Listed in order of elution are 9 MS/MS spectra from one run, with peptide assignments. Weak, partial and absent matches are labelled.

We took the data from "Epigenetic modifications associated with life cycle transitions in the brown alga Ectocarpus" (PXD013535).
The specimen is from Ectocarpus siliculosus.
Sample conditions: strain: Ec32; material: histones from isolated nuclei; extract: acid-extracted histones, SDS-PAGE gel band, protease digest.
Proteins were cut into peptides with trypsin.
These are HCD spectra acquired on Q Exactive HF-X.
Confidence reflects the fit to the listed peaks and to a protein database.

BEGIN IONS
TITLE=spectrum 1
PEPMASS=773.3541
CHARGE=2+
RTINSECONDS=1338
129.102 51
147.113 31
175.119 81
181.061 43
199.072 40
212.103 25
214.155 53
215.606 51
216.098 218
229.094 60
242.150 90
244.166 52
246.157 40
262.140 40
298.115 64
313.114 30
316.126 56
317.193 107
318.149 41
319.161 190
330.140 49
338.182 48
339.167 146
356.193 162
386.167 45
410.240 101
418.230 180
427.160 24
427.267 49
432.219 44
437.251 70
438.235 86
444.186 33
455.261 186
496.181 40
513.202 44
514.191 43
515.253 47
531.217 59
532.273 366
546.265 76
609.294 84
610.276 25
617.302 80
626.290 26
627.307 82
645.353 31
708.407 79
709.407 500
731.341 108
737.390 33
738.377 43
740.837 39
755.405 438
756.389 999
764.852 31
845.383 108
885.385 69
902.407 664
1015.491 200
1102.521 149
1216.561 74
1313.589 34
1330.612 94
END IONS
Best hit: SQNNSIGNNANDAAR
Posterior probability: 0.99
Next best: none in contention
Annotated peaks:
mz,ion
175.119,y1
199.072,b2-NH3
216.098,b2
246.157,y2
298.115,internal NNS-H2O
313.114,b3-NH3
316.126,internal NNS
317.193,y3
330.140,b3
427.160,b4-NH3
432.219,y4
444.186,b4
513.202,b5-H2O
514.191,b5-NH3
531.217,b5
546.265,y5
617.302,y6
626.290,b6-H2O
731.341,y7
845.383,y8
885.385,y9-NH3
902.407,y9
1015.491,y10
1102.521,y11
1216.561,y12
1313.589,y13-NH3
1330.612,y13

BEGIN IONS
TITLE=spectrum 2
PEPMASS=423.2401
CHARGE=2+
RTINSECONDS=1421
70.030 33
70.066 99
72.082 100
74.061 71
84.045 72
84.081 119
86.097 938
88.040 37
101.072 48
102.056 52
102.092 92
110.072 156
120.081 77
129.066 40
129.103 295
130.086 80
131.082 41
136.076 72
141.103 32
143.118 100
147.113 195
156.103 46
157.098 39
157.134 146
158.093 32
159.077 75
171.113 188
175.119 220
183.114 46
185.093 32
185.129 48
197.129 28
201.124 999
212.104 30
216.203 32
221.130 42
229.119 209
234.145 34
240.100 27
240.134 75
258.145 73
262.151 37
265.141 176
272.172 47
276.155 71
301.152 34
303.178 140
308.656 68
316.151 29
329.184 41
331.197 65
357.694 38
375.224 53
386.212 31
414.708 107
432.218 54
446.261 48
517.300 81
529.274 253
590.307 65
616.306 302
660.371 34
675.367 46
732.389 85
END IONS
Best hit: LGSAAAVEK
Posterior probability: 0.99
Next best: none in contention
Annotated peaks:
mz,ion
72.082,immonium V
84.045,immonium E-H2O
84.081,immonium K-NH3
86.097,immonium L/I
102.056,immonium E
129.103,y1-H2O
130.086,y1-NH3
143.118,a2
147.113,y1
171.113,b2
240.134,b3-H2O
258.145,b3
276.155,y2
301.152,internal SAAA
329.184,b4
357.694,y8-H2O^2
375.224,y3
446.261,y4
517.300,y5
675.367,y7
732.389,y8

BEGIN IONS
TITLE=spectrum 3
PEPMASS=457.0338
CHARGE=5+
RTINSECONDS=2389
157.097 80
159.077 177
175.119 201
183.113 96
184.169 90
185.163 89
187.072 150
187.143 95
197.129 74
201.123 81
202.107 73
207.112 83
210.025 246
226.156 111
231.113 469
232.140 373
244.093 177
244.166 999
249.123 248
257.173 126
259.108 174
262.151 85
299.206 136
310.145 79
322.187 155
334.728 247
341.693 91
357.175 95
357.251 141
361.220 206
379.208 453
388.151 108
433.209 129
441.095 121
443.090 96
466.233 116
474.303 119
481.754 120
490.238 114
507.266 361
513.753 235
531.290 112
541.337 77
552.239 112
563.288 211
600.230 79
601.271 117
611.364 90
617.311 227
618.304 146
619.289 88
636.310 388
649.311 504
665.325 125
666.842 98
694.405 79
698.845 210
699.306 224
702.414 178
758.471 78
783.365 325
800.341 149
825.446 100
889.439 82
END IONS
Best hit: LKEAVTGGEVGDVHM[Oxidation]MHIVSR
Posterior probability: 0.50
Next best: LKEAVTGGEVGDVHMM[Oxidation]HIVSR (0.45)
Annotated peaks (best match):
mz,ion
175.119,y1
244.093,internal GGE
262.151,y2
341.693,b7-NH3^2
361.220,y3
433.209,y11^3
466.233,y12^3
474.303,y4
481.754,y8-CH4SO^2
513.753,y8^2
531.290,y9-CH4SO^2
541.337,b5
563.288,y9^2
611.364,y5
617.311,y11-CH4SO^2
649.311,y11^2
666.842,y12-CH4SO^2
698.845,y12^2
783.365,y14-NH3^2
825.446,y7-CH4SO
889.439,y7

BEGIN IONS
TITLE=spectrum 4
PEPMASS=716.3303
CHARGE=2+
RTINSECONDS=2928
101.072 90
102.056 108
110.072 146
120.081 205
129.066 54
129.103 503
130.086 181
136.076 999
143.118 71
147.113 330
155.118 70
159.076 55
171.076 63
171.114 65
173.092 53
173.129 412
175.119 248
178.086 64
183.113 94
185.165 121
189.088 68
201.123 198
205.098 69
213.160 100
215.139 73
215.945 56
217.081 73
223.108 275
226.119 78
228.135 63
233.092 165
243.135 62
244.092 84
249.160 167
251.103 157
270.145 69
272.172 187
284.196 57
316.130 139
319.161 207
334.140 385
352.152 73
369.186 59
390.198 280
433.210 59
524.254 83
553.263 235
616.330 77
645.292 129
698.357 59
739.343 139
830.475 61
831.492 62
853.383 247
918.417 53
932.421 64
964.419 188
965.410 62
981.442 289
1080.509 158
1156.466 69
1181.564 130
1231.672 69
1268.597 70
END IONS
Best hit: YSTVQNWYAGDK
Posterior probability: 0.99
Next best: none in contention
Annotated peaks:
mz,ion
101.072,immonium Q
129.066,internal AG
129.103,y1-H2O
130.086,y1-NH3
136.076,immonium Y
147.113,y1
171.076,internal ST-H2O
173.129,internal TV-CO
183.113,internal TV-H2O
189.088,internal ST
201.123,internal TV
223.108,a2
228.135,internal VQ
233.092,b2-H2O
244.092,internal AGD
251.103,b2
319.161,y3
334.140,b3-H2O
352.152,b3
390.198,y4
433.210,b4-H2O
553.263,y5
739.343,y6
853.383,y7
964.419,y8-NH3
981.442,y8
1080.509,y9
1181.564,y10
1268.597,y11

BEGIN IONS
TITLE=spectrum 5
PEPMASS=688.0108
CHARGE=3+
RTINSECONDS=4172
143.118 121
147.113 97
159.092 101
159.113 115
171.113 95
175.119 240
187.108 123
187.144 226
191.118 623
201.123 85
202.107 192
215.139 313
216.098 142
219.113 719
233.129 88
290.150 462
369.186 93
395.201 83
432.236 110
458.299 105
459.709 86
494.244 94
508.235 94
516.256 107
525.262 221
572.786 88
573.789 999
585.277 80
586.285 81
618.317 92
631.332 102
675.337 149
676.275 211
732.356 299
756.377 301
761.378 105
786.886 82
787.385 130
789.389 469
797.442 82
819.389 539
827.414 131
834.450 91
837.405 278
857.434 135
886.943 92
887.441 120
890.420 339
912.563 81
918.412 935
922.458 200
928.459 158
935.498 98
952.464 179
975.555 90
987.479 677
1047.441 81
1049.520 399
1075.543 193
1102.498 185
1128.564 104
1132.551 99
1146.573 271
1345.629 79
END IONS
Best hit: AFAVTNLDKDPASGGWAWR
Posterior probability: 0.99
Next best: none in contention
Annotated peaks:
mz,ion
143.118,internal AV-CO
159.092,immonium W
171.113,internal AV
175.119,y1
191.118,a2
201.123,internal VT
216.098,internal TN
219.113,b2
290.150,b3
432.236,y3
494.244,y9^2
618.317,y4
675.337,y5
732.356,y6
786.886,y14^2
787.385,y14^2 M+1
819.389,y7
837.405,y15^2
886.943,y16^2
887.441,y16^2 M+1
890.420,y8
922.458,y17^2
987.479,y9
1075.543,b10
1102.498,y10
1345.629,y12

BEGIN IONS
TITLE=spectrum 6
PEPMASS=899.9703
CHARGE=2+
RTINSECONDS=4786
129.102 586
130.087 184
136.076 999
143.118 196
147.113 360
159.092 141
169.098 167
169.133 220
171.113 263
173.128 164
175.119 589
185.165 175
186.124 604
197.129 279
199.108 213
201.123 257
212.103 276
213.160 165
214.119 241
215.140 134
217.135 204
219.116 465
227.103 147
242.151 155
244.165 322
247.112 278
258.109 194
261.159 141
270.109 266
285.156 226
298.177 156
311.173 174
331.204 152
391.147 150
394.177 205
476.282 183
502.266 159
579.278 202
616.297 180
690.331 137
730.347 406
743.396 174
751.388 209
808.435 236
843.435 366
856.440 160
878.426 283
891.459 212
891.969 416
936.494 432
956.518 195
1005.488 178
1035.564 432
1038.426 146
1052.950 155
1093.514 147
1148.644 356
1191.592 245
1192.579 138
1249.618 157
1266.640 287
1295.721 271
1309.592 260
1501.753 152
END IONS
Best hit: STSDLFLVQSNLYGVR
Posterior probability: 0.99
Next best: none in contention
Annotated peaks:
mz,ion
136.076,immonium Y
175.119,y1
258.109,b3-H2O
331.204,y3
391.147,b4
808.435,y7
891.459,precursor-NH3^2
936.494,y8
1035.564,y9
1148.644,y10
1192.579,b11
1295.721,y11

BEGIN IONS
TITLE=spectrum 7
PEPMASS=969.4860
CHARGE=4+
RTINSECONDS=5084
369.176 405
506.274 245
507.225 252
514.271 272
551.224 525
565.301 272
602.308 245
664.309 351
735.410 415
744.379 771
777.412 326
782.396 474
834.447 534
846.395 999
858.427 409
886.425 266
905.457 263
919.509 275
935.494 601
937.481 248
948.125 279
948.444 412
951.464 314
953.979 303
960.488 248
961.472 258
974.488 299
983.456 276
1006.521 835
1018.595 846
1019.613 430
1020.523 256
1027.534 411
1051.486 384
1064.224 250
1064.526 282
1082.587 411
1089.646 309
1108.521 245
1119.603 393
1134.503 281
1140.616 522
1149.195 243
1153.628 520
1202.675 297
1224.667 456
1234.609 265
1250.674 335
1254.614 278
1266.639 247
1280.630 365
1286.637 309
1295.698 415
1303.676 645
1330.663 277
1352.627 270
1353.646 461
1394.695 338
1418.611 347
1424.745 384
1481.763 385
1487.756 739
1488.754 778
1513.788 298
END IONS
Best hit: ENVVRPANFIYPLFIHEEDFEVEIKPM[Oxidation]PGC[Carbamidomethyl]LR
Posterior probability: 0.90
Next best: none in contention
Annotated peaks:
mz,ion
514.271,b9^2
602.308,y5
782.396,y7-CH4SO
846.395,y7
974.488,y8
1020.523,b17^2
1027.534,b9
1051.486,y17^2
1140.616,b10
1280.630,b21^2
1286.637,y21^2
1303.676,b11
1394.695,b23^2

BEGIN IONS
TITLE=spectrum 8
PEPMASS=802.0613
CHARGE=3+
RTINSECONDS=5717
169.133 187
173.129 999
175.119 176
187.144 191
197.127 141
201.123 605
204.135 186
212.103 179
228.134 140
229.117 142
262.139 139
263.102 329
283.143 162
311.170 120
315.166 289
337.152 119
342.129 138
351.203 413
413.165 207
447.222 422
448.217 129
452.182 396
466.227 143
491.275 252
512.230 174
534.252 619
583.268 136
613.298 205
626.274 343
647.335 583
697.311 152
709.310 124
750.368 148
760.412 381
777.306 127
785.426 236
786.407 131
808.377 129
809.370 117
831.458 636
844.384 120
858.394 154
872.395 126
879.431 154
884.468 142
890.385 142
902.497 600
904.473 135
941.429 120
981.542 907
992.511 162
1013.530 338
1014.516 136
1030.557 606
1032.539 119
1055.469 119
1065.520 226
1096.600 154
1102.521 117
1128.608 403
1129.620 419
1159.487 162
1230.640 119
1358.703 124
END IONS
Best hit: LDNTEGM[Oxidation]IEASVFPVNYFTLK
Posterior probability: 0.90
Next best: none in contention
Annotated peaks:
mz,ion
201.123,a2
229.117,b2
311.170,internal PVN
315.166,a3
491.275,y8^2
777.306,b7
785.426,y6
872.395,b8-H2O
879.431,y15-NH3^2
890.385,b8
981.542,y8
1128.608,y9
1159.487,b11-H2O
Probable second peptide in the scan: SINPDEAVAFGATVQAAILSGQDK (3+, m/z 801.41): y2 262.139, y4 447.222, y5 534.252, y6 647.335, y8 831.458, y9 902.497, y10 1030.557, y11 1129.620

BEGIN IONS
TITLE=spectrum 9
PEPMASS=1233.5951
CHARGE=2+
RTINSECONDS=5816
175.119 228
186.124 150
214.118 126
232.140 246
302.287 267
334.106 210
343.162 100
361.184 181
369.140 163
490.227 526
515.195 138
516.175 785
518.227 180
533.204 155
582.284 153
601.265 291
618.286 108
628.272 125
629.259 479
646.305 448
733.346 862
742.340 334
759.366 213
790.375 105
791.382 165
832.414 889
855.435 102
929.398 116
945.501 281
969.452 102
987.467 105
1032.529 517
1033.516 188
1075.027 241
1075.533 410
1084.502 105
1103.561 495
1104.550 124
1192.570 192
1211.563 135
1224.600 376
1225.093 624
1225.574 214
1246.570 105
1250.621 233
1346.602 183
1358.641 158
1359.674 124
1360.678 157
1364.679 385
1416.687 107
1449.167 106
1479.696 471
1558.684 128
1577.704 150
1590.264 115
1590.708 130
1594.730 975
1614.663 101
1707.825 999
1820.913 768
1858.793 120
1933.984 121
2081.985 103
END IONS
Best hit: QAADM[Oxidation]ILLDDNFASIVSGVEEGR
Posterior probability: 0.99
Next best: none in contention
Annotated peaks:
mz,ion
175.119,y1
232.140,y2
334.106,internal ADM[Oxidation]
361.184,y3
369.140,b4-NH3
490.227,y4
515.195,b5-H2O
516.175,b5-NH3
533.204,b5
582.284,b6-CH4SO
628.272,b6-H2O
629.259,b6-NH3
646.305,y6
733.346,y7
742.340,b7-NH3
759.366,b7
832.414,y8
855.435,b8-NH3
945.501,y9
969.452,b9-H2O
987.467,b9
1032.529,y10
1084.502,b10-H2O
1103.561,y11
1224.600,precursor-H2O^2
1225.093,precursor-NH3^2
1250.621,y12
1346.602,b12-NH3
1364.679,y13
1479.696,y14
1577.704,y15-NH3
1594.730,y15
1707.825,y16
1820.913,y17
1933.984,y18